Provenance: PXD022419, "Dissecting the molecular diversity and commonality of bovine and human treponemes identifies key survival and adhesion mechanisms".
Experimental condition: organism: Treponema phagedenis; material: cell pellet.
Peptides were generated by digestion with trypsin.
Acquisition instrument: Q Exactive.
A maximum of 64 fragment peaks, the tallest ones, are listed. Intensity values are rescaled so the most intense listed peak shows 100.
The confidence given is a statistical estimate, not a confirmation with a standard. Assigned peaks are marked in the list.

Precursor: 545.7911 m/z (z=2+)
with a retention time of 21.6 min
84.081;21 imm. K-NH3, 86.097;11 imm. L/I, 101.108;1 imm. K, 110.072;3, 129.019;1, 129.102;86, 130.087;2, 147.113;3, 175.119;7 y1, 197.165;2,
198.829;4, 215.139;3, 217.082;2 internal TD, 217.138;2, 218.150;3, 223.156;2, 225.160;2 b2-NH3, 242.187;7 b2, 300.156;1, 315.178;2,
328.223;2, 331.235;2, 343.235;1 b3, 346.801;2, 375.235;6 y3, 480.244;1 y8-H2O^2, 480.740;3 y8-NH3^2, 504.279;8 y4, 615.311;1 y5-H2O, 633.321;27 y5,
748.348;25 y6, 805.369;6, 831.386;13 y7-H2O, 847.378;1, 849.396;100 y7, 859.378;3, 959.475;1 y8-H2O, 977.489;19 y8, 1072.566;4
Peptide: LKTDEESLR
How sure: 99%
Mods: none | Formula: C45H79N13O18 | Explained intensity: 66% | Bond coverage: 7 of 8 | Measured neutral mass: 1089.568 Da | Residues the ladder does not order: S7-L8